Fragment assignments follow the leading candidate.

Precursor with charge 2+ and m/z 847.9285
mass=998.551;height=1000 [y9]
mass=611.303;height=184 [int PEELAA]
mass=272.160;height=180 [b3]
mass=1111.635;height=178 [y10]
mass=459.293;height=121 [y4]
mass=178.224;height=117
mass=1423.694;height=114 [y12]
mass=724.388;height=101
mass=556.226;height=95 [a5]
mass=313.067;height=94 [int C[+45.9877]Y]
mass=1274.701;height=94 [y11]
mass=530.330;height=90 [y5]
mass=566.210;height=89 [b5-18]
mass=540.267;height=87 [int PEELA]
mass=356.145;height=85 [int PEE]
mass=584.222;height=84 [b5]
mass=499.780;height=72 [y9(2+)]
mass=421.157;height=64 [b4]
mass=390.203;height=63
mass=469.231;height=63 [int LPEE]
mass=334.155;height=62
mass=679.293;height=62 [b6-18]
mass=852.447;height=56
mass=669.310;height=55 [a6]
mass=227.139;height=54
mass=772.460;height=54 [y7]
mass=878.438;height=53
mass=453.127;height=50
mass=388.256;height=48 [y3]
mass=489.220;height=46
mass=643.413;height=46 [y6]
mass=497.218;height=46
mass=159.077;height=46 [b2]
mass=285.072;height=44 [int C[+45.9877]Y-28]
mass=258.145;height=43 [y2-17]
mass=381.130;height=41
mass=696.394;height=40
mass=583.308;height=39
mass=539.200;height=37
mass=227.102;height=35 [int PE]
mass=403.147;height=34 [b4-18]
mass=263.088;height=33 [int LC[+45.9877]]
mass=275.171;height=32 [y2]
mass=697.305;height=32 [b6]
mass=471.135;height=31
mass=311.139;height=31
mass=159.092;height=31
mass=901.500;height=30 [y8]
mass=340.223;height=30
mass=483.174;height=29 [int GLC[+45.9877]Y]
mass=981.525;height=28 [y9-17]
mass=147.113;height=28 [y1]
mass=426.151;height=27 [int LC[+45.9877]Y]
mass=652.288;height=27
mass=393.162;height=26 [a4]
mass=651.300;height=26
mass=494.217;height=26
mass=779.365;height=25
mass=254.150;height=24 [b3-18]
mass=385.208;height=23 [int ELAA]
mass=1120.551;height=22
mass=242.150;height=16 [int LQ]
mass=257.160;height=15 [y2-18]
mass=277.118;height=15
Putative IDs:
1) TGLC[+45.9877]YLPEELAALQK, 99%
Mass error: +0.3 ppm
Share of listed intensity explained: 77%
Backbone bonds with an ion: 13 of 14
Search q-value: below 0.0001
Protein match: Protein flightless-1 homolog (Flii, Q9JJ28)
Protein's organism: Mus musculus
Order not shown by the fragments: T1-G2

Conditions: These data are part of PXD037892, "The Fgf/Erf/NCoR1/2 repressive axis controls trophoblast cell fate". Material from Mus musculus was analysed. Sample conditions: strain: TSGFP trophoblast stem cell line; material: trophoblast stem cells; genotype: Tbl1x-3xFlag overexpression; treatment: PD0325901; dose: 3 µM; extract: anti-FLAG co-immunoprecipitation of nuclear extract, on-bead digest; method: Orbitrap Fusion Lumos. Proteolysis: trypsin. Fragmentation = HCD.